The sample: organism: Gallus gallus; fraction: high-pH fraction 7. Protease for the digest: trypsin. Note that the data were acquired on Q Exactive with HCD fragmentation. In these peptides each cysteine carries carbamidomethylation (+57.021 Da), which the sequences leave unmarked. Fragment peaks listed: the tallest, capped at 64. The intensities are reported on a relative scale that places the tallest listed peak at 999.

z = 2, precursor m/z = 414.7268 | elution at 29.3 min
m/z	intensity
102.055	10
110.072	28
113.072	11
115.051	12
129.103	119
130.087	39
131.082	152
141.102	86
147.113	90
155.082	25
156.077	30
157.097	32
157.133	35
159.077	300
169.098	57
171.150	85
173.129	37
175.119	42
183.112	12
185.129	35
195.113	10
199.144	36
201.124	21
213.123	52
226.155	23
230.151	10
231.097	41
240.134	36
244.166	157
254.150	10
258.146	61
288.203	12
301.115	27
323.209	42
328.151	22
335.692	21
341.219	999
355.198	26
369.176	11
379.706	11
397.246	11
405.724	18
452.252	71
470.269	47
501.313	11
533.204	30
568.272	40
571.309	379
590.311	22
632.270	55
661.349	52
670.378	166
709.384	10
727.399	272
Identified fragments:
147.113  y1 +K
244.166  y2 +P
341.219  y3 +P
571.309  y5 +TE
670.378  y6 +V
335.692  y6 2+
727.399  y7 +G
159.077  b2 +TG
258.146  b3 +V
129.103  y1-H2O
130.087  y1-NH3
226.155  y2-H2O
323.209  y3-H2O
452.252  y4-H2O
709.384  y7-H2O
355.198  y7-H2O 2+
240.134  b3-H2O
131.082  a2
230.151  a3
405.724  p-H2O 2+
157.097  internal GV
173.129  internal VT-CO
183.112  internal VT-H2O
195.113  internal PP
201.124  internal VT
231.097  internal TE
328.151  internal TEP
102.055  E immonium
First choice: TGVTEPPK (secure)
Chemical formula: C36H61N9O13; Cleavages seen: 6 of 7; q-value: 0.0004; Protein: E3 SUMO-protein ligase RanBP2 (LOC776067, A0A8V0YKW9); Species: Gallus gallus; Precursor neutral mass: 827.439 Da; Residues the ladder does not order: T4-E5